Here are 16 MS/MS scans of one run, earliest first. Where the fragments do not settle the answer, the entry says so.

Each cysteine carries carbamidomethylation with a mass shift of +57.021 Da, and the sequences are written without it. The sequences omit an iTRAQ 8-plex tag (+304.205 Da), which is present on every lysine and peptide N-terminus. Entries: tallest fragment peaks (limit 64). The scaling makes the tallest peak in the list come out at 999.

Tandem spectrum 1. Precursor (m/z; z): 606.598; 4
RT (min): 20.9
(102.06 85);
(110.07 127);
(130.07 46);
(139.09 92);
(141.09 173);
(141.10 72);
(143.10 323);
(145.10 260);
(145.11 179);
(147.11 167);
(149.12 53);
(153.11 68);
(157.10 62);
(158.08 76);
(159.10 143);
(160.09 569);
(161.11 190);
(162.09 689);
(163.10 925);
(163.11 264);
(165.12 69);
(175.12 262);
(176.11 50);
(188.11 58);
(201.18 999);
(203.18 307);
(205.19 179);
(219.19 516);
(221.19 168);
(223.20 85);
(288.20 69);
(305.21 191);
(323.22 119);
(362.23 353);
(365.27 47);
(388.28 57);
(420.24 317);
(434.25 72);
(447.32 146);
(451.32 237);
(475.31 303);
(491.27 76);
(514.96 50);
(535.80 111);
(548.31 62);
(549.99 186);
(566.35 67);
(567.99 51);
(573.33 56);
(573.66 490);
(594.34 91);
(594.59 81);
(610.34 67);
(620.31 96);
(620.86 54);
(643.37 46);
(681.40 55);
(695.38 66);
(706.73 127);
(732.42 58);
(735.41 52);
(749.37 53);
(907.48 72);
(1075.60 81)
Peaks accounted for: 451.32 is y1 | 566.35 is y2 | 695.38 is y3 | 420.24 is b1 | 491.27 is b2 | 620.31 is b3 | 102.06 is E immonium | 305.21 is whole tag
Possible peptides:
#1 DAEEN[+0.9840]KKEDK [low]
#2 DAEENKKEDK with an M+1 precursor [very low]
Neutral mass: 2422.363 Da

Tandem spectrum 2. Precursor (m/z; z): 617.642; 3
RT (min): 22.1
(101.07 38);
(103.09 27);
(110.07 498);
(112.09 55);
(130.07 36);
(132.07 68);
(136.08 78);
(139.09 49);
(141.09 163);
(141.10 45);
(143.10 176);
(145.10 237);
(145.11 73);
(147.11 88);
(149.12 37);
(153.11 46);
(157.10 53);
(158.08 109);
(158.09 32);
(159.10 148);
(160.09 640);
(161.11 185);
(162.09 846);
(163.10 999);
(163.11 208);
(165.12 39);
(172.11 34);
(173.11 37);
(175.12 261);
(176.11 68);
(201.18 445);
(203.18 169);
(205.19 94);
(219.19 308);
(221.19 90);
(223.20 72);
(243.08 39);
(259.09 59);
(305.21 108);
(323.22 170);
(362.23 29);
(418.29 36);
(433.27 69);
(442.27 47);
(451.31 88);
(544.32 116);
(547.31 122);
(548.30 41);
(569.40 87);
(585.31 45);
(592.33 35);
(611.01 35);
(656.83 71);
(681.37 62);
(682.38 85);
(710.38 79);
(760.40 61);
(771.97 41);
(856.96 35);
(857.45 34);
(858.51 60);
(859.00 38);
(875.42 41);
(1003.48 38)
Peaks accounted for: 175.12 is y1 | 544.32 is y5 | 760.40 is y7 | 875.42 is y8 | 1003.48 is y9 | 433.27 is b1 | 547.31 is b2 | 710.38 is b3 | 158.09 is y1-NH3 | 682.38 is a3 | 101.07 is Q immonium | 110.07 is H immonium | 112.09 is R-NH3 immonium | 136.08 is Y immonium | 305.21 is whole tag
Possible peptides:
#1 QNYHQDSEAAINR with an M+1 precursor [high]
Monoisotopic mass: 1848.9021 Da; Cleavages seen: 8 of 12; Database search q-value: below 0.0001; Neutral mass: 1849.904 Da (M+1 peak)

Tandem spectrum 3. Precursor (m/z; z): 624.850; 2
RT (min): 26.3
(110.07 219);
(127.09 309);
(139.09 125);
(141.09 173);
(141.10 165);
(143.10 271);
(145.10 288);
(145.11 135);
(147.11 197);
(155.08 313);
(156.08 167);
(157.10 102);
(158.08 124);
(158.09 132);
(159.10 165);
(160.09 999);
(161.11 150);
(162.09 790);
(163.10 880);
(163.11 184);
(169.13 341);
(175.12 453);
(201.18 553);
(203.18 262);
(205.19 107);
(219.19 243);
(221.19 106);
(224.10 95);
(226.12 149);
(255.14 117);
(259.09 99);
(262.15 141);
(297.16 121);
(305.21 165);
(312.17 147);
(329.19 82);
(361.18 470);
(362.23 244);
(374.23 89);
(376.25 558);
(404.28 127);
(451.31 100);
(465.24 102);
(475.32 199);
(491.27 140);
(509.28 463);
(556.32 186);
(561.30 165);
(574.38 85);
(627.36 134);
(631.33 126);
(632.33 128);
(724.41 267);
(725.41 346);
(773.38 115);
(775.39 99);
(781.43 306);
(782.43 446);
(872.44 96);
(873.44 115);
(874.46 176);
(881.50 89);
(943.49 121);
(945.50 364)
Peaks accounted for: 175.12 is y1 | 262.15 is y2 | 561.30 is y5 | 773.38 is y7 | 872.44 is y8 | 376.25 is b1 | 475.32 is b2 | 158.09 is y1-NH3 | 873.44 is y8+i
Possible peptides:
#1 AVPDAVESR with an M+1 precursor [moderate]
Neutral mass: 1247.685 Da (M+1 peak)

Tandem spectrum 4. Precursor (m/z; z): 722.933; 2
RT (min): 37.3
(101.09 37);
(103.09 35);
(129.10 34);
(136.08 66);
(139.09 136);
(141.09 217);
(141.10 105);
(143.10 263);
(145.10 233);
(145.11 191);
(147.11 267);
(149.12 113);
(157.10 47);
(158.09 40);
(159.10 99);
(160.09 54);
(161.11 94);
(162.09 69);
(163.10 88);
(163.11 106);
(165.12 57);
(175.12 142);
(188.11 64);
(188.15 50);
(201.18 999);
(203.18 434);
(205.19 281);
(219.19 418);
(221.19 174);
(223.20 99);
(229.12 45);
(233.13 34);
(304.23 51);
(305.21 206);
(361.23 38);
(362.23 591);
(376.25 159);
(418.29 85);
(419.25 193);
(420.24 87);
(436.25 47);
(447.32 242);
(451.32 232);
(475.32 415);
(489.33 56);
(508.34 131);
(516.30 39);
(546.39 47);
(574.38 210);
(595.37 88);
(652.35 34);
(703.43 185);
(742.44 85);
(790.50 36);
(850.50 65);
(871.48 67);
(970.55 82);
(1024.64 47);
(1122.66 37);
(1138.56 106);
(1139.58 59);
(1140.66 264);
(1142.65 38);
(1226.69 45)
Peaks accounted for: 451.32 is y1 | 508.34 is y2 | 595.37 is y3 | 742.44 is y4 | 871.48 is y5 | 970.55 is y6 | 362.23 is b1 | 475.32 is b2 | 574.38 is b3 | 703.43 is b4 | 850.50 is b5 | 447.32 is a2 | 546.39 is a3 | 305.21 is whole tag
Possible peptides:
#1 GIVEFSGK [very high]
Monoisotopic mass: 1443.8547 Da; Cleavages seen: 7 of 7; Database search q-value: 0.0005; Neutral mass: 1443.851 Da

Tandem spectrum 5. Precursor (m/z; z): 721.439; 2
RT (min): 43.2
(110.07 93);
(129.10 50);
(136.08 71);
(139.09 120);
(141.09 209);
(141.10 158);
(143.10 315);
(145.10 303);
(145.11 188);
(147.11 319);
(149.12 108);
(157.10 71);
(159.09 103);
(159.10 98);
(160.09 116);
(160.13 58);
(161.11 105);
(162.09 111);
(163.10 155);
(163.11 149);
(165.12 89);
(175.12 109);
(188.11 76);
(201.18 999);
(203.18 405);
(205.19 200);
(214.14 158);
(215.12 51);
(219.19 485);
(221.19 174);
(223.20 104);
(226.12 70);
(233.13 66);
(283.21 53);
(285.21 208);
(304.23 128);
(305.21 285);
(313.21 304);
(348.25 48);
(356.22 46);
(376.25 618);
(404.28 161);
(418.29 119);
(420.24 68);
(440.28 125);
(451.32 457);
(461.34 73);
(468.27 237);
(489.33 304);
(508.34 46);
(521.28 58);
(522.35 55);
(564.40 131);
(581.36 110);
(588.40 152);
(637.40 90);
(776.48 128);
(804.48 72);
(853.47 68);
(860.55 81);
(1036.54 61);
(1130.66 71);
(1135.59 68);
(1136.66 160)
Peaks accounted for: 451.32 is y1 | 637.40 is y2 | 853.47 is y4 | 376.25 is b1 | 489.33 is b2 | 588.40 is b3 | 804.48 is b5 | 348.25 is a1 | 461.34 is a2 | 776.48 is a5 | 159.09 is W immonium | 305.21 is whole tag
Possible peptides:
#1 ALVSEWK with an M+1 precursor [high]
Monoisotopic mass: 1439.8598 Da; Cleavages seen: 5 of 6; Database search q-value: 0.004; Neutral mass: 1440.863 Da (M+1 peak)

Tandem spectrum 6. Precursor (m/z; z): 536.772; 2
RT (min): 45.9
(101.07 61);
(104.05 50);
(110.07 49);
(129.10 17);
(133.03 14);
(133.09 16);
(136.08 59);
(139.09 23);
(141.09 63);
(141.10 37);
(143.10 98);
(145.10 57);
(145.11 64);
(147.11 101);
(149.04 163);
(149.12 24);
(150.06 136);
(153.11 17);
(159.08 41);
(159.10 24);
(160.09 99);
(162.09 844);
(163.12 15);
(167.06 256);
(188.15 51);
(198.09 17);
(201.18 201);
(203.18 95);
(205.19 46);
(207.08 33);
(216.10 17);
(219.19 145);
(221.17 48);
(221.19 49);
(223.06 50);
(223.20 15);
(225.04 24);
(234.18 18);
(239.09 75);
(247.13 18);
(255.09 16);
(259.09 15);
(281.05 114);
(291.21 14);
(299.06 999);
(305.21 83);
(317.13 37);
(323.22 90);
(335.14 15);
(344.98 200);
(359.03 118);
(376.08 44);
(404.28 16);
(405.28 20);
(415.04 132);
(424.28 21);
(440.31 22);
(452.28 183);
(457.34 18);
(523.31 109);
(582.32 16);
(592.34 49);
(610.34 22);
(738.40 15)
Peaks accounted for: 150.06 is y1 | 207.08 is y2 | 335.14 is y3 | 452.28 is b1 | 523.31 is b2 | 610.34 is b3 | 738.40 is b4 | 592.34 is b3-H2O | 424.28 is a1 | 101.07 is Q immonium | 104.05 is M immonium | 305.21 is whole tag
Possible peptides:
#1 FASQQGM [moderate]
Neutral mass: 1071.529 Da

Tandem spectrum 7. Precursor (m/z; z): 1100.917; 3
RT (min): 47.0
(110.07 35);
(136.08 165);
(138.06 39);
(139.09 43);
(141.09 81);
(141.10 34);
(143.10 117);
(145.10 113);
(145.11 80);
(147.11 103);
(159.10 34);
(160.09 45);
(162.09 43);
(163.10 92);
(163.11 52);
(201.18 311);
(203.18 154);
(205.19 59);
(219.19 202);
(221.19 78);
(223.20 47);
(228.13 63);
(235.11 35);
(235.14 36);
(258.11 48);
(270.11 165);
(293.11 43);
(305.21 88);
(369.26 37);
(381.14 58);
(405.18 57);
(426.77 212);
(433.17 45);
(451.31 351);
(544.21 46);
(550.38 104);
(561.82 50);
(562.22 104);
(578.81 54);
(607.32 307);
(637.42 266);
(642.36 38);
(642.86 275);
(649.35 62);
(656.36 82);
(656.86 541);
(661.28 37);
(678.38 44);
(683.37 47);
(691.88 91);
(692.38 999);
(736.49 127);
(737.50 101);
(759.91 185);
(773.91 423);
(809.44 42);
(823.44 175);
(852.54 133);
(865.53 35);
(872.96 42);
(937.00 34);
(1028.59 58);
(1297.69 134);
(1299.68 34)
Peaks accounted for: 451.31 is y1 | 550.38 is y2 | 637.42 is y3 | 736.49 is y4 | 865.53 is y5 | 1028.59 is y6 | 1297.69 is y9 | 649.35 is y9²⁺ | 369.26 is b1²⁺ | 852.54 is b2 | 426.77 is b2²⁺ | 578.81 is b5²⁺ | 607.32 is b6²⁺ | 656.86 is b7²⁺ | 692.38 is b8²⁺ | 773.91 is b9²⁺ | 823.44 is b10²⁺ | 937.00 is b12²⁺ | 683.37 is b8-H2O²⁺ | 228.13 is internal VQ | 235.11 is internal AY | 258.11 is internal QE | 270.11 is internal PGD | 293.11 is internal YE | 562.22 is internal PGDYE | 661.28 is internal PGDYEV | 136.08 is Y immonium | 305.21 is whole tag
Possible peptides:
#1 KDGSCGVAYVVQEPGDYEVSVK with an M+2 precursor [very high]
Monoisotopic mass: 3297.7319 Da; Cleavages seen: 16 of 21; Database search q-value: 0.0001; Neutral mass: 3299.729 Da (M+2 peak)

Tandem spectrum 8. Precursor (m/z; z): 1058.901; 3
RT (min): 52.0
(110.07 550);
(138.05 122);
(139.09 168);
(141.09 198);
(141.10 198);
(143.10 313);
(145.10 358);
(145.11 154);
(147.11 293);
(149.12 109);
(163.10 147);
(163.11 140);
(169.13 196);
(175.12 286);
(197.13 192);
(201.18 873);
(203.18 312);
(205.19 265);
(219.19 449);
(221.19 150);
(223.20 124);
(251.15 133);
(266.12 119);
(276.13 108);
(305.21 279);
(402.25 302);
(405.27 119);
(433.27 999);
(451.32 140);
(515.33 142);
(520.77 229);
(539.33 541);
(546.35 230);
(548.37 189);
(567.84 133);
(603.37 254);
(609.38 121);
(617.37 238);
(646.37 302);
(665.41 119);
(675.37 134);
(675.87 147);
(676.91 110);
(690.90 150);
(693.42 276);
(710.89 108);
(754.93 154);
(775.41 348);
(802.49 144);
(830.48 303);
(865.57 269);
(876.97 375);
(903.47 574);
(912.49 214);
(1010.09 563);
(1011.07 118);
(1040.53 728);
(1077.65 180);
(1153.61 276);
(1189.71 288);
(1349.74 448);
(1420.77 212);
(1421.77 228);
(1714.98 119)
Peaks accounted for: 175.12 is y1 | 402.25 is y4 | 515.33 is y5 | 646.37 is y6 | 775.41 is y7 | 903.47 is y8 | 1040.53 is y9 | 520.77 is y9²⁺ | 1153.61 is y10 | 1349.74 is y12 | 675.37 is y12²⁺ | 1420.77 is y13 | 710.89 is y13²⁺ | 433.27 is b1 | 865.57 is b2 | 1077.65 is b4 | 539.33 is b4²⁺ | 567.84 is b5²⁺ | 617.37 is b6²⁺ | 690.90 is b7²⁺ | 754.93 is b8²⁺ | 876.97 is b10²⁺ | 912.49 is b11²⁺ | 405.27 is a1 | 169.13 is internal PV-CO | 197.13 is internal PV | 251.15 is internal IH | 266.12 is internal HQ | 276.13 is internal FQ | 110.07 is H immonium | 305.21 is whole tag | 675.87 is y12²⁺+i | 1421.77 is y13+i
Possible peptides:
#1 QKPDGVFQEDAPVIHQEMIGGLR with an M+2 precursor [very high]
Monoisotopic mass: 3171.6960 Da; Cleavages seen: 17 of 22; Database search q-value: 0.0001; Neutral mass: 3173.681 Da (M+2 peak)

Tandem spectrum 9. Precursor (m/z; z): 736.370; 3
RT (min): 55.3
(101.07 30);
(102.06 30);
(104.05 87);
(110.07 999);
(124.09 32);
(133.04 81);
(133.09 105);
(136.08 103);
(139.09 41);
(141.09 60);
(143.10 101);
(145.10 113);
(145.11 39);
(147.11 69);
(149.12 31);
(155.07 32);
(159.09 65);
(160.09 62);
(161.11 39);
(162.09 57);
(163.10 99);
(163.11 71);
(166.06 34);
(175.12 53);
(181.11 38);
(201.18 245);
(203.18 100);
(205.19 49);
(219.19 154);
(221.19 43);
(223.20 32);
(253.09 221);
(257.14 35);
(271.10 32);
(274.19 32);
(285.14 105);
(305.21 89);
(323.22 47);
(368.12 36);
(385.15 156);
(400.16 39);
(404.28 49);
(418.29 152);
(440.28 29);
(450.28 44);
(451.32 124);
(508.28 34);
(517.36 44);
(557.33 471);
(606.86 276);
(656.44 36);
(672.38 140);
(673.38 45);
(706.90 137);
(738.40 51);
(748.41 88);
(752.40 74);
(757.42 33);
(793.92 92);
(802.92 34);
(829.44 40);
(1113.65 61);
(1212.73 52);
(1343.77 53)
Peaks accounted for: 385.15 is y3 | 418.29 is b1 | 517.36 is b2 | 450.28 is b5²⁺ | 1113.65 is b7 | 557.33 is b7²⁺ | 1212.73 is b8 | 606.86 is b8²⁺ | 1343.77 is b9 | 672.38 is b9²⁺ | 752.40 is b10²⁺ | 802.92 is b11²⁺ | 368.12 is y3-NH3 | 656.44 is b3-NH3 | 793.92 is b11-H2O²⁺ | 829.44 is b12-H2O²⁺ | 253.09 is internal HD | 257.14 is internal FH-CO | 285.14 is internal FH | 400.16 is internal FHD | 102.06 is E immonium | 104.05 is M immonium | 110.07 is H immonium | 133.04 is C(cam) immonium | 305.21 is whole tag
Possible peptides:
#1 LVRPEVDVMCTAFHDN [very high]
Monoisotopic mass: 2206.0818 Da; Cleavages seen: 9 of 15; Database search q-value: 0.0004; Neutral mass: 2206.088 Da

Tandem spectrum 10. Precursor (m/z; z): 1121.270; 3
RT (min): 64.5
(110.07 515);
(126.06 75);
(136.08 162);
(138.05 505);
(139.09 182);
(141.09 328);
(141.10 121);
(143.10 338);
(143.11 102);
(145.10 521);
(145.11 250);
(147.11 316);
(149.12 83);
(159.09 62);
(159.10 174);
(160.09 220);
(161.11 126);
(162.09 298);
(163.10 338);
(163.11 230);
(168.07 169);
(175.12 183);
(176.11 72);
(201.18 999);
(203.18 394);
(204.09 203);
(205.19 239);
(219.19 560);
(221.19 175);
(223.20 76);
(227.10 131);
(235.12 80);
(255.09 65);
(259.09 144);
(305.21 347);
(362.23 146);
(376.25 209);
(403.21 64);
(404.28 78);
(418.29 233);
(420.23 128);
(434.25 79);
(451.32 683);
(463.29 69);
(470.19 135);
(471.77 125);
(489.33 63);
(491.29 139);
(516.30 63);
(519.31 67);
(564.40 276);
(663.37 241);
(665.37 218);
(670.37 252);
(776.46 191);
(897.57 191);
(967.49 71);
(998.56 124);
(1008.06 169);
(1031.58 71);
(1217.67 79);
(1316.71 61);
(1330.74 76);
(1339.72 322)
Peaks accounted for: 451.32 is y1 | 564.40 is y2 | 897.57 is y5 | 1316.71 is y9 | 663.37 is b3 | 776.46 is b4 | 1031.58 is b7-H2O | 1217.67 is b9-H2O | 1330.74 is b10-H2O | 110.07 is H immonium | 159.09 is W immonium | 305.21 is whole tag
Possible peptides:
#1 TWALTTAVSIPEQDNIACTSPHVLK with an M+1 precursor [moderate]
#2 TWALTTAVSIPEQDN[+0.9840]IACTSPHVLK [very low]
Neutral mass: 3360.788 Da (M+1 peak)

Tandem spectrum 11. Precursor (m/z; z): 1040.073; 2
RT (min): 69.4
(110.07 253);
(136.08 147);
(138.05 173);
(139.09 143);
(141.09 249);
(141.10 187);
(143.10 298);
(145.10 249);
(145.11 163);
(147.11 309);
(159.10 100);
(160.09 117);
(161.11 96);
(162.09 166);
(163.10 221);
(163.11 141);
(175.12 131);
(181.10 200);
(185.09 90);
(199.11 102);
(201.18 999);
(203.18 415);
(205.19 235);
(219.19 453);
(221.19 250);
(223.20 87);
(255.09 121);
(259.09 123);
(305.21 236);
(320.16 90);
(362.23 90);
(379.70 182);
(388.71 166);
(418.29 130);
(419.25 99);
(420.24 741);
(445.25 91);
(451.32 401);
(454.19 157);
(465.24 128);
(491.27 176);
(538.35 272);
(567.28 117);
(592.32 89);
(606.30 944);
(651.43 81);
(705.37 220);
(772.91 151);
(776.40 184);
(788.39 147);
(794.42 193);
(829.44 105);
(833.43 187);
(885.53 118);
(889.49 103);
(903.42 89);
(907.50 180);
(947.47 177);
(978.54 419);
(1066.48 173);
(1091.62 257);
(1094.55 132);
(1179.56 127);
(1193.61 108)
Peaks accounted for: 451.32 is y1 | 538.35 is y2 | 651.43 is y3 | 885.53 is y5 | 420.24 is b1 | 491.27 is b2 | 606.30 is b3 | 705.37 is b4 | 833.43 is b5 | 947.47 is b6 | 305.21 is whole tag
Possible peptides:
#1 DADVQNFVSFISK with an M+1 precursor [very high]
Monoisotopic mass: 2077.1305 Da; Cleavages seen: 10 of 12; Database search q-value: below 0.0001; Neutral mass: 2078.131 Da (M+1 peak)

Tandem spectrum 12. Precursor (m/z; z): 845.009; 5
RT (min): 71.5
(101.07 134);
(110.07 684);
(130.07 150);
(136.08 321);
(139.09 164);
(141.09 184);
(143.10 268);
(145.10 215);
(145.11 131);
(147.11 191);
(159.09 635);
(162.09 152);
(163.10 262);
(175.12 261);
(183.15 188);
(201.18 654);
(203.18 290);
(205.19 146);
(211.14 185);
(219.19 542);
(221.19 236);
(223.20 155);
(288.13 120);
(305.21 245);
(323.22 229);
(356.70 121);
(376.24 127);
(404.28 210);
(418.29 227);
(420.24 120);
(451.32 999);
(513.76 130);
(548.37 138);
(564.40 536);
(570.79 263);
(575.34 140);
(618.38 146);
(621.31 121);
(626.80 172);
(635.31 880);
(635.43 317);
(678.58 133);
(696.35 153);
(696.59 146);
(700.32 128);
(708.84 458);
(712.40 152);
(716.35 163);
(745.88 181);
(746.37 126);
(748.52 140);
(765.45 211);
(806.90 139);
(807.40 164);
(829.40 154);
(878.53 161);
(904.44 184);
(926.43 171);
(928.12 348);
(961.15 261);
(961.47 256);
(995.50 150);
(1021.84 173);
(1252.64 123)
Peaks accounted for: 175.12 is y1 | 926.43 is y7 | 1252.64 is y10 | 376.24 is b1 | 575.34 is b3 | 712.40 is b4 | 356.70 is b4²⁺ | 513.76 is b7²⁺ | 570.79 is b8²⁺ | 635.31 is b9²⁺ | 708.84 is b10²⁺ | 626.80 is b9-NH3²⁺ | 700.32 is b10-NH3²⁺ | 806.90 is b12-H2O²⁺ | 807.40 is b12-NH3²⁺ | 101.07 is Q immonium | 110.07 is H immonium | 159.09 is W immonium | 305.21 is whole tag
Possible peptides:
#1 AQAHAENNEFITWNDIQACVDHVNLVVQEEHER with an M+1 precursor [moderate]
#2 AQAHAENNEFITWN[+0.9840]DIQACVDHVNLVVQEEHER [very low]
Neutral mass: 4220.009 Da (M+1 peak)

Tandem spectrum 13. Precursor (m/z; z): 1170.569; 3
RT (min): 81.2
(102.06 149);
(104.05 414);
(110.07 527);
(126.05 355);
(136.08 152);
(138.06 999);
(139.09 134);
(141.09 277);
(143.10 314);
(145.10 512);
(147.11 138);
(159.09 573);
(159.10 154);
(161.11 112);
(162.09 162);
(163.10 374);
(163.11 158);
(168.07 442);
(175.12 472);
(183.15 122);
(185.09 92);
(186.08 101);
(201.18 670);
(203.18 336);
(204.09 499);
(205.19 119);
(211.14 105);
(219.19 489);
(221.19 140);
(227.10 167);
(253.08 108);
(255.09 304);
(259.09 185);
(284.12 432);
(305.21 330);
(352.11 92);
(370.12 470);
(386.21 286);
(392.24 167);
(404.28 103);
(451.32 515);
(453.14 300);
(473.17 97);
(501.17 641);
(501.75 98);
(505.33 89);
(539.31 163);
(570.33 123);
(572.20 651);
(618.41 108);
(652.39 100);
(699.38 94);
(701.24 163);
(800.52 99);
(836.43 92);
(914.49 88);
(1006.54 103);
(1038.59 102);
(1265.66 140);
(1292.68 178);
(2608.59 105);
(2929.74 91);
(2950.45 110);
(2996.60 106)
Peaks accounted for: 175.12 is y1 | 386.21 is y3 | 570.33 is y5 | 699.38 is y6 | 836.43 is y7 | 1006.54 is y9 | 1265.66 is y11 | 392.24 is b1 | 505.33 is b2 | 618.41 is b3 | 1292.68 is b9 | 800.52 is b5-H2O | 102.06 is E immonium | 110.07 is H immonium | 136.08 is Y immonium | 159.09 is W immonium | 305.21 is whole tag
Possible peptides:
#1 SILTVSEEEWNTGETYTCVVAHEALPNR [high]
Monoisotopic mass: 3508.7087 Da; Cleavages seen: 11 of 27; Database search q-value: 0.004; Neutral mass: 3508.685 Da

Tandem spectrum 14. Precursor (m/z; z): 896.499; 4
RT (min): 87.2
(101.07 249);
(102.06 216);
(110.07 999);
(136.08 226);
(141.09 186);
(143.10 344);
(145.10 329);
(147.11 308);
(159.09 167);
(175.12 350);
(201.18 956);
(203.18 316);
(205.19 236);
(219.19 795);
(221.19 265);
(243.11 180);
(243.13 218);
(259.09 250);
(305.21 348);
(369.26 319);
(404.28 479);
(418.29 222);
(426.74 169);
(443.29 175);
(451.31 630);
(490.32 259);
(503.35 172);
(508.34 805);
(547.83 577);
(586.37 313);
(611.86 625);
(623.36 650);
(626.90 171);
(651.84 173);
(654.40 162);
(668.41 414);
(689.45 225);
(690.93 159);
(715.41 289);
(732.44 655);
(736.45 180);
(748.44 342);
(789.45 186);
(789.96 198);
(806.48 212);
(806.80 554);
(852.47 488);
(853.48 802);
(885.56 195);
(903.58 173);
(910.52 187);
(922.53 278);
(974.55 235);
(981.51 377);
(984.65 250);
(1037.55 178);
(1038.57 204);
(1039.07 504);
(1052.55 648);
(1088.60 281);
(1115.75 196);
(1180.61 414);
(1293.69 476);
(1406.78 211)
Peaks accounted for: 175.12 is y1 | 586.37 is y5 | 715.41 is y6 | 852.47 is y7 | 426.74 is y7²⁺ | 981.51 is y8 | 1052.55 is y9 | 1180.61 is y10 | 1293.69 is y11 | 1406.78 is y12 | 369.26 is b1²⁺ | 490.32 is b3²⁺ | 547.83 is b4²⁺ | 611.86 is b5²⁺ | 668.41 is b6²⁺ | 732.44 is b7²⁺ | 789.45 is b9²⁺ | 853.48 is b10²⁺ | 974.55 is b12²⁺ | 1039.07 is b13²⁺ | 1088.60 is b14²⁺ | 243.11 is internal QGG | 243.13 is internal LE | 259.09 is internal EE | 101.07 is Q immonium | 102.06 is E immonium | 110.07 is H immonium | 305.21 is whole tag | 789.96 is b9²⁺+i
Possible peptides:
#1 KLEDQLQGGQLEEVILQAEHELNLAR with an M+1 precursor [very high]
Monoisotopic mass: 3580.9674 Da; Cleavages seen: 19 of 25; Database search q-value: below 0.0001; Neutral mass: 3581.967 Da (M+1 peak)

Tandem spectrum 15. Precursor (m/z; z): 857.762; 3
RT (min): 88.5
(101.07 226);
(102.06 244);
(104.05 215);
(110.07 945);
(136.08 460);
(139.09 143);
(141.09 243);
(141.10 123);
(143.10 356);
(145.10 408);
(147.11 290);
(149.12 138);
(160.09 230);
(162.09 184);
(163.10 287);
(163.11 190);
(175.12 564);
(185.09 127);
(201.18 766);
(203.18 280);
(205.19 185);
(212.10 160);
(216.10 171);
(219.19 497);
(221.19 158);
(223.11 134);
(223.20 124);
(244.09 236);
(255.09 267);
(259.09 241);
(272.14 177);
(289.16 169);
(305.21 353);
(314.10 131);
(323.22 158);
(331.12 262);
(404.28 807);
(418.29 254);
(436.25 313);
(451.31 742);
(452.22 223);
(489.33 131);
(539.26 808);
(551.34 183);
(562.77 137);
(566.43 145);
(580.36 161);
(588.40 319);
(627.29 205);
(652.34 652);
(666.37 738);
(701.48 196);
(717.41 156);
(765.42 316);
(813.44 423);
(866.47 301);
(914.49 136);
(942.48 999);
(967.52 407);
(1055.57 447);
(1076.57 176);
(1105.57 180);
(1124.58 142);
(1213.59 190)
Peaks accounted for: 175.12 is y1 | 289.16 is y2 | 452.22 is y3 | 539.26 is y4 | 652.34 is y5 | 765.42 is y6 | 866.47 is y7 | 967.52 is y8 | 1213.59 is y10 | 404.28 is b1 | 551.34 is b2 | 666.37 is b3 | 813.44 is b4 | 942.48 is b5 | 1055.57 is b6 | 272.14 is y2-NH3 | 1124.58 is b7-H2O | 914.49 is a5 | 216.10 is internal SQ | 244.09 is internal QD | 331.12 is internal SQD | 101.07 is Q immonium | 102.06 is E immonium | 104.05 is M immonium | 136.08 is Y immonium
Possible peptides:
#1 VFDFELSSQDMTTLLSYNR with an M+1 precursor [very high]
Monoisotopic mass: 2569.2677 Da; Cleavages seen: 15 of 18; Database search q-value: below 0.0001; Neutral mass: 2570.264 Da (M+1 peak)

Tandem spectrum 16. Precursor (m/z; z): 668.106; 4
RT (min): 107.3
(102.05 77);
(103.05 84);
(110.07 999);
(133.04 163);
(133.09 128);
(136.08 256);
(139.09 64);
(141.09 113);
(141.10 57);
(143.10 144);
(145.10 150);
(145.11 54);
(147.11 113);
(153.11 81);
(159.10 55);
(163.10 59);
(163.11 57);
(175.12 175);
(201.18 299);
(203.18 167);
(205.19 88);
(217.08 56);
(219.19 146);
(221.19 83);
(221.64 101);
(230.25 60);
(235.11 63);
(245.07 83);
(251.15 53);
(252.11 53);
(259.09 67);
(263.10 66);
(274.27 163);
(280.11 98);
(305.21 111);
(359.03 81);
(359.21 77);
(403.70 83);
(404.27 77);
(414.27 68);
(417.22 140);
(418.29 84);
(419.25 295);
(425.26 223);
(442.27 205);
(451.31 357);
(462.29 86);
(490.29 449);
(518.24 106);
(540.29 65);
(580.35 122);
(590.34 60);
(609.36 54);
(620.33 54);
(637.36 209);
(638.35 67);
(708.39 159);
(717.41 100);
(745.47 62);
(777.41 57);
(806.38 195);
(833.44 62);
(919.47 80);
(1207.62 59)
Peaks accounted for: 451.31 is y1 | 580.35 is y2 | 717.41 is y3 | 359.21 is y3²⁺ | 442.27 is b1 | 221.64 is b1²⁺ | 833.44 is b4 | 417.22 is b4²⁺ | 1207.62 is b7 | 414.27 is a1 | 102.05 is E immonium | 110.07 is H immonium | 136.08 is Y immonium | 305.21 is whole tag
Possible peptides:
#1 HYLDFINHYANLFHEK [moderate]
Neutral mass: 2668.395 Da

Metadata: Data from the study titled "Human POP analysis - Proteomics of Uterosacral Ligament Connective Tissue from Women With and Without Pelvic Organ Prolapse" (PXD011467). The biological material was derived from Homo sapiens. Sample conditions: material: uterosacral ligament connective tissue. Peptides were generated by digestion with trypsin. MS/MS acquired on Q Exactive.